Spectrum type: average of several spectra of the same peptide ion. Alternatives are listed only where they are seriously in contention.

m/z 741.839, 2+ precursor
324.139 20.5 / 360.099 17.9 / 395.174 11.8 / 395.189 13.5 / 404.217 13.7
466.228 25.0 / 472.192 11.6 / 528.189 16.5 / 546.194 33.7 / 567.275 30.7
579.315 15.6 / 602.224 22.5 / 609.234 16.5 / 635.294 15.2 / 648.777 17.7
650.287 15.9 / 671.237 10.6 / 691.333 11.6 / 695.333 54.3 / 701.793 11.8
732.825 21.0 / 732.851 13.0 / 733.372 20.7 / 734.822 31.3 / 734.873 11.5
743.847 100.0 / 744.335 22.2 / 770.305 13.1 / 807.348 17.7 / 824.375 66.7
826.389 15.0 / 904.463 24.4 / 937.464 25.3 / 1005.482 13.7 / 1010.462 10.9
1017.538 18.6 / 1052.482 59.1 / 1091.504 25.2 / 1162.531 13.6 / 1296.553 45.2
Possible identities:
1) SVDEDLEQYTQR | 99%
Intensity explained: 45%
Ions assigned: 824.375 is y6+, 1052.482 is y8+, 695.333 is y5+, 1296.553 is y10+, 546.194 is b5+, 567.275 is y4+, 937.464 is y7+, 732.825 is prec-H2O++, 360.099 is internal DED, 648.777 is y10++, 807.348 is y6-NH3+, 528.189 is b5-H2O+, 404.217 is y3+, 770.305 is b7-H2O+

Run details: The sample was taken from Zea mays. Fragment ions were generated by CID.